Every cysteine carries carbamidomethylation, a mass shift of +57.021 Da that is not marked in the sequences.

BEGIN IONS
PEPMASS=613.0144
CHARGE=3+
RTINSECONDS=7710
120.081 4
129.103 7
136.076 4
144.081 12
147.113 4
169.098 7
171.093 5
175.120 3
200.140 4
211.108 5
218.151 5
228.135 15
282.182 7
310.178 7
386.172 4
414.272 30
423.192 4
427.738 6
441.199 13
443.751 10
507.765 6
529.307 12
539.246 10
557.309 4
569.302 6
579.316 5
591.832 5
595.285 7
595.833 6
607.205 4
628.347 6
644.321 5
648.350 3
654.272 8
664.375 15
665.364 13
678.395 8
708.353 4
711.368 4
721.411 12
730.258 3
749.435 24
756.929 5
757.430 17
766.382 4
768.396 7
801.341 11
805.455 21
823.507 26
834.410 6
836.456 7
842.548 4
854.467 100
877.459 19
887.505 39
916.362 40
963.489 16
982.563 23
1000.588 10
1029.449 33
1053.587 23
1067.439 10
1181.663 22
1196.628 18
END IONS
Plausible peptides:
#1 LNPAIFGAAKPIDDPVAK [confident, 99%]
Precursor error: +3.7 ppm
Share of listed intensity explained: 42%
Backbone bonds with an ion: 12 of 17
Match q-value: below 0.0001
Protein match: Alpha-1 type II collagen, putative (BN1205_081090, B9QER9)
Species: Toxoplasma gondii
Assigned peaks:
854.467 y8
414.272 y4
1053.587 y10
982.563 y9
1181.663 y12
805.455 y16(2+)
228.135 b2
441.199 int PIDD
529.307 y5
721.411 y14(2+)
129.103 y1-18
836.456 y8-18
282.182 int PAI
427.738 y8(2+)
211.108 b2-17
218.151 y2
644.321 y6
756.929 y15(2+)
557.309 int PAIFGA
200.140 a2
147.113 y1
120.081 imm(F)

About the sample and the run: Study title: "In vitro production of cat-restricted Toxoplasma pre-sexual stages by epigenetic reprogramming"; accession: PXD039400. The study covers Homo sapiens and Toxoplasma gondii RH. The sample: strain: RH AP2XII-1 mAID / AP2XI-2 mAID; material: infected human foreskin fibroblast cells; genotype: AP2XII-1 and AP2XI-2 conditional double knockdown (auxin-inducible degron); treatment: indole-3-acetic acid (AP2 depletion); time: 48 h; medium: DMEM with 10% fetal bovine serum. Digestion protease: trypsin. These spectra were measured on Q Exactive HF.